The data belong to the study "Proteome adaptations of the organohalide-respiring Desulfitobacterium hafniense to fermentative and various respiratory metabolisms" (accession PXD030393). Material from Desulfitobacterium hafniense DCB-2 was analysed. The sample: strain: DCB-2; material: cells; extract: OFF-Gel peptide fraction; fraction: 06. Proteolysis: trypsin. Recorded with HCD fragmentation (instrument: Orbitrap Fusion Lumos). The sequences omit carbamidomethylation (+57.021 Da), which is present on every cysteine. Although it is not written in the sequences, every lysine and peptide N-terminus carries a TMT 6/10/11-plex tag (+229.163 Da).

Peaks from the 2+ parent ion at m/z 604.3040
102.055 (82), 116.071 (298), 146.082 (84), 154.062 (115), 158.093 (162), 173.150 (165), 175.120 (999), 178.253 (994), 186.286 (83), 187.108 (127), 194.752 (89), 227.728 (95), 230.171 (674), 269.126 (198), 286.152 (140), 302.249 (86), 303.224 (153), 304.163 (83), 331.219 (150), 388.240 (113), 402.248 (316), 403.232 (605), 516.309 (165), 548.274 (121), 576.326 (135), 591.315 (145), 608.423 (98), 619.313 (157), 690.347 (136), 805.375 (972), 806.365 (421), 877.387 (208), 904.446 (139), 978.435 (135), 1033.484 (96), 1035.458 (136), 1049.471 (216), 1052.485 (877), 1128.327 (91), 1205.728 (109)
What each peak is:
* 175.120 = y(1) +R
* 304.163 = y(2) +Q[Deamidated]
* 403.232 = y(3) +V
* 877.387 = y(8)
* 331.219 = b(1) +T
* 388.240 = b(2) +G
* 548.274 = b(3) +C
* 619.313 = b(4) +A
* 690.347 = b(5) +A
* 805.375 = b(6) +D
* 904.446 = b(7) +V
* 1033.484 = b(8) +Q[Deamidated]
* 158.093 = y(1)-NH3
* 286.152 = y(2)-H2O
* 303.224 = a(1)
* 591.315 = a(4)
* 230.171 = tag ion
Potential peptides:
1) TGCAADVQ[Deamidated]R 99%
Modifications: deamidation on Q8
Molecular formula: C45[13C]4H83N14[15N]O18S
Matched intensity: 50%
Cleavages seen: 8 of 8
Protein: Citryl-CoA lyase (Dhaf_3086, B8G048)
Residues: 95-103